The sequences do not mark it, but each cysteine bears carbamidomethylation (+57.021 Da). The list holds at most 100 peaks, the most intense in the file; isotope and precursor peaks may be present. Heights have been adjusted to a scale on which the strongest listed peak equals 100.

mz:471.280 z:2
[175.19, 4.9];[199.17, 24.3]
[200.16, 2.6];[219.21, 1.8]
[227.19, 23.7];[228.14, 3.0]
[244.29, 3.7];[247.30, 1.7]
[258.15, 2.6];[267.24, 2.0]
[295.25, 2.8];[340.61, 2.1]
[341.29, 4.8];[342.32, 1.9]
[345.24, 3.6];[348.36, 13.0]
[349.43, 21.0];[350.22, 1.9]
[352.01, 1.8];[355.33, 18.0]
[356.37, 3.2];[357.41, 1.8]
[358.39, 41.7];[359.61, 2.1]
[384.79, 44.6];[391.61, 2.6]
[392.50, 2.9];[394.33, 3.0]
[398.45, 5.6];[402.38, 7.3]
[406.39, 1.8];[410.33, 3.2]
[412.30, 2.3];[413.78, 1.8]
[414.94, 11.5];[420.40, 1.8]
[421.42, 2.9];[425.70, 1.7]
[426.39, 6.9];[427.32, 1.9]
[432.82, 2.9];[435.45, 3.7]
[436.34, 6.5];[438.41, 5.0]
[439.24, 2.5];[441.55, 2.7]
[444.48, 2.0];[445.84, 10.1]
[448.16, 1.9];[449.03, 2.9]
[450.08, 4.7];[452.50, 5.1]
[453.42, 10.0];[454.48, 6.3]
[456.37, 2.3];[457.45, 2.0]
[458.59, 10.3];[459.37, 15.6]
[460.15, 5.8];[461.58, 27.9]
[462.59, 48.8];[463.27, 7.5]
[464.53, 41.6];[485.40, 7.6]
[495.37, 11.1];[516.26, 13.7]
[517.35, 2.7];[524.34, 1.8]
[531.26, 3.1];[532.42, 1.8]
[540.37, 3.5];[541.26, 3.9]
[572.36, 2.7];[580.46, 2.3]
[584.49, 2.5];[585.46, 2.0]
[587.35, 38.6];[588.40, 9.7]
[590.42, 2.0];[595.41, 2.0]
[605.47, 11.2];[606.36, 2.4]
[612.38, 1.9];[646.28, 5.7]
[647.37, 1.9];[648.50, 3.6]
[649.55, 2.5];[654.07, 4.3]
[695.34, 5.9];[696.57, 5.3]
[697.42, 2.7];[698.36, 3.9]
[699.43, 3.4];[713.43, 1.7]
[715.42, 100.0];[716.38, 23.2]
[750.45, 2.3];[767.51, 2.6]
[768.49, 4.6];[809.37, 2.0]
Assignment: IIQANGGIR
Estimated probability: 99%
Could also be: none in contention
Theoretical neutral mass: 940.5454 Da; Intensity explained: 47%; Bonds covered: 7 of 8; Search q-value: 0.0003; Stretches of unproven order: G7-I8
Matched peaks: 175.19 (y1), 199.17 (a2), 227.19 (b2), 345.24 (y3), 355.33 (b3), 356.37 (b3 isotope), 358.39 (y7++), 414.94 (y8++), 426.39 (b4), 427.32 (b4 isotope), 462.59 (precursor-H2O++), 516.26 (y5), 517.35 (y5 isotope), 540.37 (b5), 587.35 (y6), 588.40 (y6 isotope), 698.36 (y7-NH3), 715.42 (y7), 716.38 (y7 isotope), 750.45 (b8-NH3), 767.51 (b8)

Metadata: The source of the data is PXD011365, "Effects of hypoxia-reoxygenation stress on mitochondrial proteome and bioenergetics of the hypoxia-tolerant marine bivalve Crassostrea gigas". Sample species: Magallana gigas. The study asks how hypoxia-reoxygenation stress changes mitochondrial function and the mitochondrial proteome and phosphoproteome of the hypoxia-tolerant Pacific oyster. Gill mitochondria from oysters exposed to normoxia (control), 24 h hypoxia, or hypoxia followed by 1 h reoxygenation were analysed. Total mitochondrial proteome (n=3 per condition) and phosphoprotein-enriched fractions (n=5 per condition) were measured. Experimental condition: material: gill mitochondria; extract: phosphoprotein-enriched mitochondrial proteins. Protein digestion was performed with trypsin. Fragment masses are of low resolution, good to about 0.5 m/z.